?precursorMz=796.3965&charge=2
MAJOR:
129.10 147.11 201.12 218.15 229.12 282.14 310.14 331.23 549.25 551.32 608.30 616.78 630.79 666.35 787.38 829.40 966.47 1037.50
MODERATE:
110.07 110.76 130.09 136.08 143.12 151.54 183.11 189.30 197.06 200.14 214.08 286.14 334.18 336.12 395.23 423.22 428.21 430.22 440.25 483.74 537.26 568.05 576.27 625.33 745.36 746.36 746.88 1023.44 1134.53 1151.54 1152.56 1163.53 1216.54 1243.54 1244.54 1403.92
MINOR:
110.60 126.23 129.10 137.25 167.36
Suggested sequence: (+42.01)-GDLLNAHYDGYLAK
Reliability: fairly confident
Other possibilities: nothing close
Mods: acetylation on the N-terminus; Precursor error: +6.7 ppm; Cleavages seen: 10 of 13; Measured neutral mass: 1590.778 Da; Stretches of unproven order: D2-L4, G10-Y11
Marked peaks:
147.11 y1
218.15 y2
331.23 y3
551.32 y5
666.35 y6
829.40 y7
966.47 y8
483.74 y8 2+
1037.50 y9
1151.54 y10
576.27 y10 2+
746.88 y13 2+
129.10 y1-H2O
130.09 y1-NH3
200.14 y2-H2O
201.12 y2-NH3
1134.53 y10-NH3
197.06 b2-H2O
310.14 b3-H2O
423.22 b4-H2O
537.26 b5-H2O
608.30 b6-H2O
745.36 b7-H2O
1023.44 b9-H2O
1243.54 b11-H2O
1244.54 b11-NH3
787.38 precursor-H2O 2+
229.12 int. DL
334.18 int. GYL
336.12 int. YDG
110.07 immonium H
136.08 immonium Y

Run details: The material is from Homo sapiens. Proteins were cut into peptides with trypsin. Fragmentation | HCD.